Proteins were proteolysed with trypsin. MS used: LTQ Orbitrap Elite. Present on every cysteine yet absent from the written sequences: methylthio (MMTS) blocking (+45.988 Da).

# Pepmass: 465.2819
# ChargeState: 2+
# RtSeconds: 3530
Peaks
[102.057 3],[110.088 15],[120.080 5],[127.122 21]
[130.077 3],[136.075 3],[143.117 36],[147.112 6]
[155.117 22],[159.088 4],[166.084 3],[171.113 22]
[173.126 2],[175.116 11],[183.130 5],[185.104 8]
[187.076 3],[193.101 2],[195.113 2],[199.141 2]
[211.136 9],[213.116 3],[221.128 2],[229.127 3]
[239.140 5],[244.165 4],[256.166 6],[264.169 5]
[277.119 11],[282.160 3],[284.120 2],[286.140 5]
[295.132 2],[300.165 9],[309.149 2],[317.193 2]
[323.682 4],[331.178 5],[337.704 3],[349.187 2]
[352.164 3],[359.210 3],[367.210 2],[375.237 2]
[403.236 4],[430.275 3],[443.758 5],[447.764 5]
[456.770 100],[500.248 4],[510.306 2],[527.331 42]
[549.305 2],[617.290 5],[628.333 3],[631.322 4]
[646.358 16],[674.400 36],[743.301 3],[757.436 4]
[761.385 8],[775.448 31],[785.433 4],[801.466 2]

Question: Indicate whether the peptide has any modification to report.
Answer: Yes, list an acetaldehyde adduct on the N-terminus.

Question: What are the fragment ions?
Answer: y1 +R at 175.116, y3 +AA at 317.193, y4 +I at 430.275, y5 +P at 527.331, y5²⁺ at 264.169, y6 +F at 674.400, y6²⁺ at 337.704, y7 +T at 775.448, b1 +[Delta:H(2)C(2)]-K at 155.117, b2 +T at 256.166, b3 +F at 403.236, y2-NH3 at 229.127, y3-NH3 at 300.165, y5-NH3 at 510.306, y7-H2O at 757.436, b2-NH3 at 239.140, a1 at 127.122, a3 at 375.237, precursor-NH3²⁺ at 456.770, immonium F at 120.080

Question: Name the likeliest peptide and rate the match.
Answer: [Delta:H(2)C(2)]-KTFPIAAR - 0.85

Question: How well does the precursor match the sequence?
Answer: The calculated m/z comes out at 465.2820, for an error of -0.2 ppm.

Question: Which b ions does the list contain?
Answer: b1, b2 and b3.

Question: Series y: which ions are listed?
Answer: y1, y3, y4, y5, y6 and y7.